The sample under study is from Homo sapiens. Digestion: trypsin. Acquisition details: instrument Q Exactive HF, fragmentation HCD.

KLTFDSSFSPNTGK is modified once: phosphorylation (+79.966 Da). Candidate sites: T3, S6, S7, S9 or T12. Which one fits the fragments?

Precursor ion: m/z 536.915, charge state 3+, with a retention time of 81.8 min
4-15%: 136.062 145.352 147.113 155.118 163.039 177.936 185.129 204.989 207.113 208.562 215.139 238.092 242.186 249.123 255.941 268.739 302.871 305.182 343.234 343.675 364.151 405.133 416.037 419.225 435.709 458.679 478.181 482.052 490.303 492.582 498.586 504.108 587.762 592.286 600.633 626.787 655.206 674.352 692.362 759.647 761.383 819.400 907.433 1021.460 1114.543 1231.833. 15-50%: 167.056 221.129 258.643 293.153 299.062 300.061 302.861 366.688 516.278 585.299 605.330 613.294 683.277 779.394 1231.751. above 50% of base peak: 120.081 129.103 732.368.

ion(s): y6 at 683.277 and b7 at 779.394 | fits: S9 | does not fit: S7. Take y6 at 683.277, b6 at 692.362 and b7 at 779.394: this evidence fits S9 and not S6. The signal assigned to y5++ at 258.643, y3 at 305.182 and y5 at 516.278 is compatible with S9 and not with T12. Answer: S9 (KLTFDSSFS[Phospho]PNTGK).

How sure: 0.99
Assignments: 120.081 (imm. F); 129.103 (y1-H2O); 732.368 (y7-H3PO4); 516.278 (y5); 366.688 (y7-H3PO4++); 258.643 (y5++); 221.129 (TF-CO internal); 779.394 (b7); 293.153 (y6-H3PO4++); 605.330 (b5); 585.299 (y6-H3PO4); 683.277 (y6); 674.352 (b6-H2O); 761.383 (b7-H2O); 249.123 (TF internal); 692.362 (b6); 490.303 (b4); 819.400 (y8-H3PO4); 343.234 (b3); 147.113 (y1); 305.182 (y3); 419.225 (y4); 242.186 (b2); 364.151 (TFD internal); 215.139 (LT internal); 1021.460 (y10-H3PO4)